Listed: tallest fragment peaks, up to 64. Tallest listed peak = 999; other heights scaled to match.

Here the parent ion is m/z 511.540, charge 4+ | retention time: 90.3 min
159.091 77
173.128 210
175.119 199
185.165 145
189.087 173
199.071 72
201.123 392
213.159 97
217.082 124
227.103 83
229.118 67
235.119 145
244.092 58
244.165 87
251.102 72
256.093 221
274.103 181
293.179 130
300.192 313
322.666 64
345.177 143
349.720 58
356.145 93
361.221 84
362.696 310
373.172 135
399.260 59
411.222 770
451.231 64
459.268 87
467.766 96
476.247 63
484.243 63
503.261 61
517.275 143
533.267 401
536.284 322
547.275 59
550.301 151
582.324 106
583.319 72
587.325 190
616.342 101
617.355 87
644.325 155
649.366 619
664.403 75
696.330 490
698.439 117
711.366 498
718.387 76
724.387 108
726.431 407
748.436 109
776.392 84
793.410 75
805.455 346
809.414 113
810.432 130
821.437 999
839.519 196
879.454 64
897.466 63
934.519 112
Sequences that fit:
* AGVKPEEVSLVIPHQANVR (high)
Elemental formula: C90H151N27O27
Matched intensity: 39%
Bonds covered: 10 of 18
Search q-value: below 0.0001
Source protein: Beta-ketoacyl-[acyl-carrier-protein] synthase III (fabH, O67185)
Organism: Aquifex aeolicus
Precursor neutral mass: 2042.131 Da
Explained peaks: 175.119 -> y1; 300.192 -> int VSL; 356.145 -> int PEE; 362.696 -> y6^2; 399.260 -> int VSLV; 411.222 -> y7^2; 459.268 -> y4; 467.766 -> y8^2; 484.243 -> int KPEE; 582.324 -> b6; 587.325 -> y5; 617.355 -> y11^2; 711.366 -> b7; 724.387 -> y6; 793.410 -> b8-NH3; 810.432 -> b8; 821.437 -> y7; 879.454 -> b9-H2O; 897.466 -> b9; 934.519 -> y8
Apparently also in the isolation window: DTGVIFVDR (2+, m/z 511.27): 217.082 -> b2; 274.103 -> b3; 373.172 -> b4; 536.284 -> y4; 649.366 -> y5; 748.436 -> y6; 805.455 -> y7

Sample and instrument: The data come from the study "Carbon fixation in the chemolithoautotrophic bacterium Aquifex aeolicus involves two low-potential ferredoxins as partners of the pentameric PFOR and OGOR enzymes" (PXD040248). Source species: Aquifex aeolicus. Sample details: strain: VF5; material: cells; medium: SME mineral medium with thiosulfate under H2/CO2; time: late exponential phase; extract: total protein extract (5% SDS), S-Trap digestion. The digestion used trypsin. Instrument: Q Exactive; fragmentation: HCD.